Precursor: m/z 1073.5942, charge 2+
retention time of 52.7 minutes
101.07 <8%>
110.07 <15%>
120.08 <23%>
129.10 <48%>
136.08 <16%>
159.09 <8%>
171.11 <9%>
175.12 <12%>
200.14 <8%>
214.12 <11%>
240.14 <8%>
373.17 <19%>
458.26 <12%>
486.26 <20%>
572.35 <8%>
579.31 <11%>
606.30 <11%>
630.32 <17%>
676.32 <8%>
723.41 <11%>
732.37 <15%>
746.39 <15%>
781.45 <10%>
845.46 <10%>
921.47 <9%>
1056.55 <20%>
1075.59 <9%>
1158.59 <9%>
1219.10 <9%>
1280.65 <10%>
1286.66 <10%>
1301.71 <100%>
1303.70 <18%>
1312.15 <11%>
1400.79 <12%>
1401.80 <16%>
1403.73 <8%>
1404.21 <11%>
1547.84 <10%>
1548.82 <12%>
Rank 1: GISDLIM[Oxidation]VPGLINLDFADVK (90%)
Mods: oxidation on M7 | Error: +16.2 ppm | Share of listed intensity explained: 56% | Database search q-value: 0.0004 | Source protein: Cell division protein FtsZ (ftsZ, Q728V3) | Organism: Nitratidesulfovibrio vulgaris
Fragment ions:
579.31,y5
921.47,y8
1301.71,y12
1400.79,y13
1547.84,y14
171.11,b2
373.17,b4
486.26,b5
746.39,b7
845.46,b8
129.10,y1-H2O
676.32,y6-H2O
240.14,b3-H2O
781.45,b8-CH4SO
458.26,a5
120.08,imm F
1401.80,y13 iso1

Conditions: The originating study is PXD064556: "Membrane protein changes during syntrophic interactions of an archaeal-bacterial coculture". Species in the dataset: Nitratidesulfovibrio vulgaris str. Hildenborough and Methanococcus maripaludis S2. Conditions of this sample: material: whole cells; medium: CCMA medium, anaerobic, 37 °C; time: stationary phase. Digested with trypsin. The mass spectrometer used was Orbitrap Exploris 480, with HCD as the fragmentation method.